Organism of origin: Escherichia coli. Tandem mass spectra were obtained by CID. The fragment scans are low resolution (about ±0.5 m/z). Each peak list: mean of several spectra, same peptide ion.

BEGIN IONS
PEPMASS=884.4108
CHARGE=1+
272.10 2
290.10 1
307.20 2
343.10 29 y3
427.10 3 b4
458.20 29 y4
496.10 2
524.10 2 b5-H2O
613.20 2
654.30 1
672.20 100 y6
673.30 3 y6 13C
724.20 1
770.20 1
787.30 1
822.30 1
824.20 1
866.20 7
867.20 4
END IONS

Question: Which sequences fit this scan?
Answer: PDVDDAPR
Probability: 0.99

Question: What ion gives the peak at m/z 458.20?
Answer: m/z 458.20 is identified as y4, representing the last 4 residues (DAPR), charge 1+.

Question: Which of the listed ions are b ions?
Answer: b4.

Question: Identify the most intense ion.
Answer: mz=672.20; ion=y6; description=the last 6 residues (VDDAPR), charge 1+